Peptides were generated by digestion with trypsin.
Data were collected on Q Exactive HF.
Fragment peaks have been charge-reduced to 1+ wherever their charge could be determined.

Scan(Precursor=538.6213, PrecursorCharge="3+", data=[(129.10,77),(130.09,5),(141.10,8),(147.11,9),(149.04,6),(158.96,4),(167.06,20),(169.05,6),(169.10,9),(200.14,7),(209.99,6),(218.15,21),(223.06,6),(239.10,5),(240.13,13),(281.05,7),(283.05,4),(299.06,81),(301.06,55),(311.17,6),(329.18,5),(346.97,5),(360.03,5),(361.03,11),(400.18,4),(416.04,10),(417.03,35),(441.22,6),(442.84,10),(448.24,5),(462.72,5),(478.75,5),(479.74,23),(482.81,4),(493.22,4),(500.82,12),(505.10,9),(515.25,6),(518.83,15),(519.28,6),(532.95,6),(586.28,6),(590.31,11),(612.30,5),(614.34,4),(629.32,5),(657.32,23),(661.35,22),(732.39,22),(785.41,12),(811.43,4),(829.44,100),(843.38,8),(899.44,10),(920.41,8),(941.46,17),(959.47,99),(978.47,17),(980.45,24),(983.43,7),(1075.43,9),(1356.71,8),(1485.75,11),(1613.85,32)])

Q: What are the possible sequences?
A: KEEGAAAKPAAAATEAK (confident, 99%)

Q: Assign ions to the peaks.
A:
m/z 147.11: y1
m/z 218.15: y2
m/z 448.24: y4
m/z 519.28: y5
m/z 590.31: y6
m/z 661.35: y7
m/z 732.39: y8
m/z 829.44: y9
m/z 614.34: y14²⁺
m/z 1356.71: y15
m/z 1485.75: y16
m/z 515.25: b5
m/z 586.28: b6
m/z 657.32: b7
m/z 785.41: b8
m/z 129.10: y1-H2O
m/z 130.09: y1-NH3
m/z 200.14: y2-H2O
m/z 329.18: y3-H2O
m/z 811.43: y9-H2O
m/z 240.13: b2-H2O
m/z 629.32: a7
m/z 532.95: p-NH3³⁺
m/z 1613.85: p
m/z 311.17: int. PAAA

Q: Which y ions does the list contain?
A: y1, y2, y4, y5, y6, y7, y8, y9, y14, y15 and y16.

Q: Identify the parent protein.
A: Peptidyl-prolyl cis-trans isomerase (NVIE_012080, A0A060HPH9), residues 225 to 241.